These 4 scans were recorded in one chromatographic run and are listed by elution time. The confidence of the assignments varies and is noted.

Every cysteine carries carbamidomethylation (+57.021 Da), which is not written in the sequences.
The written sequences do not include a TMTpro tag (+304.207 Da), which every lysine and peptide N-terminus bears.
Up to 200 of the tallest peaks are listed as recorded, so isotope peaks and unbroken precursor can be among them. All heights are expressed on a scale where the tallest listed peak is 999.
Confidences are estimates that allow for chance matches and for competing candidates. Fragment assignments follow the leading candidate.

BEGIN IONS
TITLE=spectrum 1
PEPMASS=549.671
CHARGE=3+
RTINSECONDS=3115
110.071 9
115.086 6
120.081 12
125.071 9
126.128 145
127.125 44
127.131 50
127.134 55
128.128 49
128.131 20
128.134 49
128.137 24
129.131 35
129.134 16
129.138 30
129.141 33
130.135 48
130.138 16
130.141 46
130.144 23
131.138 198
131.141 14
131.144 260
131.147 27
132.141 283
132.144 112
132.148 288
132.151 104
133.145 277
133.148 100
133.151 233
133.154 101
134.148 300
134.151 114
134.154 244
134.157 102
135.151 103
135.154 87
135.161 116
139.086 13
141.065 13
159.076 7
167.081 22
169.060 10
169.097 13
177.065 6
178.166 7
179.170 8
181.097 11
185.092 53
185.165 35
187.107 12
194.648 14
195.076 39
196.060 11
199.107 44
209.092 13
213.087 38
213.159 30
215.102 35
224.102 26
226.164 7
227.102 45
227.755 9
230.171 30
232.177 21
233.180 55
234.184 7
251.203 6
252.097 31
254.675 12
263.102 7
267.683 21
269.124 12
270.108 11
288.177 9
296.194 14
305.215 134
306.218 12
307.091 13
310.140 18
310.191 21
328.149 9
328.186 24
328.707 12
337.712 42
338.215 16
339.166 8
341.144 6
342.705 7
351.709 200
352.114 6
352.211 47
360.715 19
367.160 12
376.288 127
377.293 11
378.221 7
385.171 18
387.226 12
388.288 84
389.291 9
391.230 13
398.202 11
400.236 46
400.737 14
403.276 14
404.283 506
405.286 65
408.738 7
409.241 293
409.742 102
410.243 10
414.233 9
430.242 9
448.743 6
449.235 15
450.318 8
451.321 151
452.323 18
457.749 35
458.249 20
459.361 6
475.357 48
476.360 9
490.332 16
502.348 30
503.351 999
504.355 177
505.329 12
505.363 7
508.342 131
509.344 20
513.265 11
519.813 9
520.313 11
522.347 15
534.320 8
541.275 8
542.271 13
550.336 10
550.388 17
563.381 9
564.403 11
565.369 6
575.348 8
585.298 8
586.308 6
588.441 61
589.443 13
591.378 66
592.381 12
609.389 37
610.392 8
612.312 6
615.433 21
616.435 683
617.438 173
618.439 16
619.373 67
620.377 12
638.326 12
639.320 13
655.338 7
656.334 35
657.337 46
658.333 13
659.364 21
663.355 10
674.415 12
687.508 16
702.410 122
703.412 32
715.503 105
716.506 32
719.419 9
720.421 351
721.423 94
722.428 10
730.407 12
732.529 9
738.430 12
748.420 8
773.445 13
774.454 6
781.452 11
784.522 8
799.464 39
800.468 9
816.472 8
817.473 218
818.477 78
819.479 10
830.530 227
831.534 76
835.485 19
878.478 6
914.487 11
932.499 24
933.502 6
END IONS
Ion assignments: no assignments
Proposed sequence: unidentified

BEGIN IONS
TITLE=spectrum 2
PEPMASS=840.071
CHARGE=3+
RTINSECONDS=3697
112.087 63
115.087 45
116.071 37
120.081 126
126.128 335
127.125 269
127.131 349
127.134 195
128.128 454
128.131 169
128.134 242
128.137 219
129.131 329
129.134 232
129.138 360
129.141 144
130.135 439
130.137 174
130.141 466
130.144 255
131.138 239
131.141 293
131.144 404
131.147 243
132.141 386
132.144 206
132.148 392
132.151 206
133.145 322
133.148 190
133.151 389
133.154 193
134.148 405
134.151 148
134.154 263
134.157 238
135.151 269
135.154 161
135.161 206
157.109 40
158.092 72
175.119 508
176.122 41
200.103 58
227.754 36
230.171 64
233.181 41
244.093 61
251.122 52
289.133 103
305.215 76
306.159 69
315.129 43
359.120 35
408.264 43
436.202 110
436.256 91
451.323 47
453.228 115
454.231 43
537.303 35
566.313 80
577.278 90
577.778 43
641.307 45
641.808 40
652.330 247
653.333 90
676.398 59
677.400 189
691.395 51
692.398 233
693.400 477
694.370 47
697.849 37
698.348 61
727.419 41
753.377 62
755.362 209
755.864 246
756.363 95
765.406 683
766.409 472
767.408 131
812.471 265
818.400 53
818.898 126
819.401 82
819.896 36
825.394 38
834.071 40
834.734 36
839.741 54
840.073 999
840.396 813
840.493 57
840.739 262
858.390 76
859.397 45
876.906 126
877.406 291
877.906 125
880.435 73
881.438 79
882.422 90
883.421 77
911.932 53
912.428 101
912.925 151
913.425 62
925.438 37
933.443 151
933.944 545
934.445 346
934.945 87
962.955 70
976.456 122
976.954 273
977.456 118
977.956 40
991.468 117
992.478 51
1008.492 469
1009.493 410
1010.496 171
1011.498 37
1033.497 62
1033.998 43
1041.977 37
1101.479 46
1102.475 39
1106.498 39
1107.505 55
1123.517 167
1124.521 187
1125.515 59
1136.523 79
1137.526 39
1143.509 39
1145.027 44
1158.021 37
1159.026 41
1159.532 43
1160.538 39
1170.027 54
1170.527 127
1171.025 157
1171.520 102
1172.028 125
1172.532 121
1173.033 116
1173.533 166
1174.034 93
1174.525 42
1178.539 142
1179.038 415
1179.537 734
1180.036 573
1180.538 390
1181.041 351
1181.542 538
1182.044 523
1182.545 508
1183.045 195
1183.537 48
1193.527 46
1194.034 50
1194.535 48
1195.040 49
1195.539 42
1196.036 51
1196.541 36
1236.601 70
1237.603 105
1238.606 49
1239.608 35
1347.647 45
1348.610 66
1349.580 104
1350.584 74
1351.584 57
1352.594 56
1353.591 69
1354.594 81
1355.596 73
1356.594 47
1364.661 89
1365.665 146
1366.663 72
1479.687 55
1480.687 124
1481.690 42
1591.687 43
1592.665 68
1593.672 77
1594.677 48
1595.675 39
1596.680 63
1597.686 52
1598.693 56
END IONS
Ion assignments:
- 175.119: y1
- 306.159: y2
- 453.228: y3
- 566.313: y4
- 694.370: y5
- 765.406: y6
- 880.435: y7
- 1008.492: y8
- 1123.517: y9
- 1236.601: y10
- 1364.661: y11
- 1479.687: y12
- 818.400: y13++
- 933.443: y15++
- 436.256: b1
- 537.303: b2
- 652.330: b3
- 753.377: b4
- 882.422: b5
- 577.278: b7++
- 641.307: b8++
- 697.849: b9++
- 755.362: b10++
- 876.906: b12++
- 912.428: b13++
- 976.456: b14++
- 157.109: y1-H2O
- 158.092: y1-NH3
- 289.133: y2-NH3
- 436.202: y3-NH3
- 991.468: y8-NH3
- 1106.498: y9-NH3
- 1347.647: y11-NH3
- 1136.523: b7-NH3
- 408.264: a1
- 834.071: precursor-NH3+++
- 839.741: precursor+++
- 315.129: internal QDA
- 359.120: internal DQD
- 112.087: immonium R-NH3
- 120.081: immonium F
- 305.215: tag ion
- 126.128: tag reporter
- 127.125: tag reporter
- 127.131: tag reporter
- 127.134: tag reporter
- 128.128: tag reporter
- 128.131: tag reporter
- 128.134: tag reporter
- 128.137: tag reporter
- 129.131: tag reporter
- 129.134: tag reporter
- 129.138: tag reporter
- 129.141: tag reporter
- 130.135: tag reporter
- 130.137: tag reporter
- 130.141: tag reporter
- 130.144: tag reporter
- 131.138: tag reporter
- 131.141: tag reporter
- 131.144: tag reporter
- 131.147: tag reporter
- 132.141: tag reporter
- 132.144: tag reporter
- 132.148: tag reporter
- 132.151: tag reporter
- 133.145: tag reporter
- 133.148: tag reporter
- 133.151: tag reporter
- 133.154: tag reporter
- 134.148: tag reporter
- 134.151: tag reporter
- 134.154: tag reporter
- 134.157: tag reporter
- 135.151: tag reporter
- 135.154: tag reporter
- 135.161: tag reporter
- 176.122: y1 M+1
- 454.231: y3 M+1
- 577.778: b7++ M+1
- 641.808: b8++ M+1
- 653.333: b3 M+1
- 698.348: b9++ M+1
- 755.864: b10++ M+1
- 756.363: b10++ M+2
- 766.409: y6 M+1
- 767.408: y6 M+2
- 818.898: y13++ M+1
- 819.401: y13++ M+2
- 819.896: y13++ M+3
- 840.073: precursor+++ M+1
- 877.406: b12++ M+1
- 877.906: b12++ M+2
- 881.438: y7 M+1
- 883.421: b5 M+1
- 912.925: b13++ M+1
- 913.425: b13++ M+2
- 933.944: y15++ M+1
- 934.445: y15++ M+2
- 934.945: y15++ M+3
- 976.954: b14++ M+1
- 977.456: b14++ M+2
- 977.956: b14++ M+3
- 992.478: y8-NH3 M+1
- 1009.493: y8 M+1
- 1010.496: y8 M+2
- 1011.498: y8 M+3
- 1107.505: y9-NH3 M+1
- 1124.521: y9 M+1
- 1125.515: y9 M+2
- 1137.526: b7-NH3 M+1
- 1237.603: y10 M+1
- 1238.606: y10 M+2
- 1239.608: y10 M+3
- 1365.665: y11 M+1
- 1366.663: y11 M+2
- 1480.687: y12 M+1
- 1481.690: y12 M+2
Proposed sequence: MTDTERDQIDQDAQIFMR at M+1
Match confidence: 90%

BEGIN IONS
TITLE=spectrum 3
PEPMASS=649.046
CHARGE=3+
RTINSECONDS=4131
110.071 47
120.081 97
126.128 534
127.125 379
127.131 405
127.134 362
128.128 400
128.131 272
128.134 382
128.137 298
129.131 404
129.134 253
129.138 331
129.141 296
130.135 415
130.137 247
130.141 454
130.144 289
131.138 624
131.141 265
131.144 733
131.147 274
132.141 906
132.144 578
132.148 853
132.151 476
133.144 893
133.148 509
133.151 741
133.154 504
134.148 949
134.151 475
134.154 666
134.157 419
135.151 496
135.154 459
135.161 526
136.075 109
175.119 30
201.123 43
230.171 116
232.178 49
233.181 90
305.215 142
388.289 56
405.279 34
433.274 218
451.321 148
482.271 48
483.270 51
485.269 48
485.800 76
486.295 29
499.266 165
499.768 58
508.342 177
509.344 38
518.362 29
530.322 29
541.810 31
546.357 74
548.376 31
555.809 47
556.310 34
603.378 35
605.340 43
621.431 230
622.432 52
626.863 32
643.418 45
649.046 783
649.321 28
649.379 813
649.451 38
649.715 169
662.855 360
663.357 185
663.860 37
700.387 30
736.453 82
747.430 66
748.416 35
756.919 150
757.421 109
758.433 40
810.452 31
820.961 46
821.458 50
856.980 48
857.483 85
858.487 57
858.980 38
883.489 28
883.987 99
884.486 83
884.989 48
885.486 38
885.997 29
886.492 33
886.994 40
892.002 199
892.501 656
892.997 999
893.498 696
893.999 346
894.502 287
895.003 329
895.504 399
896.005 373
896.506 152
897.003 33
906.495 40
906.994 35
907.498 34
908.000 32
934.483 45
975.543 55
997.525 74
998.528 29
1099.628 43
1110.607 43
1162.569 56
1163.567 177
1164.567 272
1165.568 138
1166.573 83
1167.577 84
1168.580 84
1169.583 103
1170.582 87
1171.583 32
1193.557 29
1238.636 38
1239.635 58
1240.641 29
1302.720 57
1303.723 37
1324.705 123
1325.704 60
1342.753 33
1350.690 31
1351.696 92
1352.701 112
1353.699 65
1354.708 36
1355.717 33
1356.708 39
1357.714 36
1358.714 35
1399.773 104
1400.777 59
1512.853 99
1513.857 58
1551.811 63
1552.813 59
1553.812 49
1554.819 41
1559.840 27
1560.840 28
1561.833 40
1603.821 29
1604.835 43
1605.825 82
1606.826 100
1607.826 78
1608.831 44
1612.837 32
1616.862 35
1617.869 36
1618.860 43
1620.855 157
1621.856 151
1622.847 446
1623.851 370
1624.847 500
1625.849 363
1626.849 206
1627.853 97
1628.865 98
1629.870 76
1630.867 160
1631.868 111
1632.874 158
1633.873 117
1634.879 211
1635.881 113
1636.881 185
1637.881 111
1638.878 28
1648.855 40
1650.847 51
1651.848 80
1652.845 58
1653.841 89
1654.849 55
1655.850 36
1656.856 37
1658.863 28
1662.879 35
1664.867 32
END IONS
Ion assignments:
- 451.321: y1
- 508.342: y2
- 621.431: y3
- 736.453: y4
- 1099.628: y7
- 1342.753: y10
- 1399.773: y11
- 700.387: y11++
- 1512.853: y12
- 433.274: b1
- 546.357: b2
- 603.378: b3
- 747.430: b5
- 997.525: b7
- 1110.607: b8
- 1324.705: b10
- 541.810: y7-NH3++
- 748.416: y12-NH3++
- 405.279: a1
- 518.362: a2
- 649.046: precursor+++
- 305.215: tag ion
- 126.128: tag reporter
- 127.125: tag reporter
- 127.131: tag reporter
- 127.134: tag reporter
- 128.128: tag reporter
- 128.131: tag reporter
- 128.134: tag reporter
- 128.137: tag reporter
- 129.131: tag reporter
- 129.134: tag reporter
- 129.138: tag reporter
- 129.141: tag reporter
- 130.135: tag reporter
- 130.137: tag reporter
- 130.141: tag reporter
- 130.144: tag reporter
- 131.138: tag reporter
- 131.141: tag reporter
- 131.144: tag reporter
- 131.147: tag reporter
- 132.141: tag reporter
- 132.144: tag reporter
- 132.148: tag reporter
- 132.151: tag reporter
- 133.144: tag reporter
- 133.148: tag reporter
- 133.151: tag reporter
- 133.154: tag reporter
- 134.148: tag reporter
- 134.151: tag reporter
- 134.154: tag reporter
- 134.157: tag reporter
- 135.151: tag reporter
- 135.154: tag reporter
- 135.161: tag reporter
- 509.344: y2 M+1
- 622.432: y3 M+1
- 649.379: precursor+++ M+1
- 649.715: precursor+++ M+2
- 998.528: b7 M+1
- 1325.704: b10 M+1
- 1400.777: y11 M+1
- 1513.857: y12 M+1
Proposed sequence: QLGGSVELVDIGK plus a sodium ion in place of a proton (+21.982 Da), site not determined
Match confidence: 90%

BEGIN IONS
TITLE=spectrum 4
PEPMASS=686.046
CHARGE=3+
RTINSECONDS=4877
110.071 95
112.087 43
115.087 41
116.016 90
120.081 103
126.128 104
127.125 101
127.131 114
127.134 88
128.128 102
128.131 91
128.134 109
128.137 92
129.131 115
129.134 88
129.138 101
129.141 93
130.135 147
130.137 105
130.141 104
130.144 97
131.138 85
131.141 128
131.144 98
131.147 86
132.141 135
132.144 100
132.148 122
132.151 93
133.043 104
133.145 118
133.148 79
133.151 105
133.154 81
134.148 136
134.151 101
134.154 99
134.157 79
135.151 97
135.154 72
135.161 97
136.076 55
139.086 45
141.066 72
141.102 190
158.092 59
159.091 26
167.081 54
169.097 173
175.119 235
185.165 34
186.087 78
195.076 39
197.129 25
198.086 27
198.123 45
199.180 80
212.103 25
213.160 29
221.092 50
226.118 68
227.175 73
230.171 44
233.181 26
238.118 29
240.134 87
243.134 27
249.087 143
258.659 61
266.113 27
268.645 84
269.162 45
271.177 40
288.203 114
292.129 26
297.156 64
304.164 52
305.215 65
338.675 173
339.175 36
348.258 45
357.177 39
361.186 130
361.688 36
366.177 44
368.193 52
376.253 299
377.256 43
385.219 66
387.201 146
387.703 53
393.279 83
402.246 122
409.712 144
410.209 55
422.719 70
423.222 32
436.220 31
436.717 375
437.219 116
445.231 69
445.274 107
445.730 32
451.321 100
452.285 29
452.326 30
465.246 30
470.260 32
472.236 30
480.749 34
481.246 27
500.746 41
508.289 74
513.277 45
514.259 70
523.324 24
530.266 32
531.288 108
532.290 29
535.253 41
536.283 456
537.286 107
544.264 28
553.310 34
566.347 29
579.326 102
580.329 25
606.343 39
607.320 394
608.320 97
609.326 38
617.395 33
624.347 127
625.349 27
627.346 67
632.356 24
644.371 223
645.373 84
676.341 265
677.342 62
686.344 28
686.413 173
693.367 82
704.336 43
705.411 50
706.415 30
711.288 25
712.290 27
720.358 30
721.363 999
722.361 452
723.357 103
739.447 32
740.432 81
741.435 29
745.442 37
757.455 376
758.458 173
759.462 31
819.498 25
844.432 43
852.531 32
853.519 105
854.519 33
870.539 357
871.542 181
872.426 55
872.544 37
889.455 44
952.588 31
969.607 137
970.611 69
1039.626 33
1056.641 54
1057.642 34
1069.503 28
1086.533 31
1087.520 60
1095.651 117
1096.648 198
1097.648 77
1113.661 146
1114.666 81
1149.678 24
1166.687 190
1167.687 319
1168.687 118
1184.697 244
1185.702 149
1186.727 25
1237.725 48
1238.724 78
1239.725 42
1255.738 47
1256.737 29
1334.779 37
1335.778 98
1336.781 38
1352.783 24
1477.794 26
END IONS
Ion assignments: no assignments
Proposed sequence: unassigned

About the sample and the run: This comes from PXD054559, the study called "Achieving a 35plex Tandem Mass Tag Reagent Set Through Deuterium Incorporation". This sample is of Homo sapiens origin. The sample: material: cells. enzyme=trypsin. Which fragmentation method? HCD.